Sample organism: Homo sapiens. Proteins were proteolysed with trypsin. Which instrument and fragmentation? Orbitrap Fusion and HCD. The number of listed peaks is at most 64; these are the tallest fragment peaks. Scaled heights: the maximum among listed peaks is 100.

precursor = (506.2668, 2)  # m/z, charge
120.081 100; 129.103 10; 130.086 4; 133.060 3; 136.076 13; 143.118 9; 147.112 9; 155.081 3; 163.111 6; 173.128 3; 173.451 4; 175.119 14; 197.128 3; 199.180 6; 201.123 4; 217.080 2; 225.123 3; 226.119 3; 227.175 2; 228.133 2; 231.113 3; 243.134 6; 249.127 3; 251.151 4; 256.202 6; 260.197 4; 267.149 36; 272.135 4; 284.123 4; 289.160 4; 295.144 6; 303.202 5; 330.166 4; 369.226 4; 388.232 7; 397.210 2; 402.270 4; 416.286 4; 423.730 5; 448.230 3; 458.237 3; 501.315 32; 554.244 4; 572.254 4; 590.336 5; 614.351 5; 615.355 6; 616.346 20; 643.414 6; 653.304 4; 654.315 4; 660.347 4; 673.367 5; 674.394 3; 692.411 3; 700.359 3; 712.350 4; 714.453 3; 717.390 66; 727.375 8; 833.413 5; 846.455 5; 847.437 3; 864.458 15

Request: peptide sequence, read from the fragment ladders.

The precursor appears at m/z 506.2668 with charge 2+; its neutral mass is 1010.519 Da.

y series read C-terminus first; origin at water plus a proton (19.018):
y1 175.119: +156.101 = R
y2 289.160: +114.041 = N
y3 388.232: +99.072 = V
y4 501.315: +113.083 = L/I
y5 616.346: +115.031 = D
y6 717.390: +101.044 = T
y7 864.458: +147.068 = F
From: last y ion; to: whole peptide (MH+); difference: 147.07 = F

Matched to FFTDLVNR, 1010.519 Da calc. The masses do not tell L from I, so that choice is not read from the ladders.

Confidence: very strong, 99%
Marked peaks: 175.119 -> y1, 289.160 -> y2, 388.232 -> y3, 501.315 -> y4, 616.346 -> y5, 717.390 -> y6, 864.458 -> y7, 295.144 -> b2, 272.135 -> y2-17, 700.359 -> y6-17, 846.455 -> y7-18, 847.437 -> y7-17, 423.730 -> y7-18(2+), 267.149 -> a2, 217.080 -> TD internal, 330.166 -> TDL internal, 120.081 -> imm. F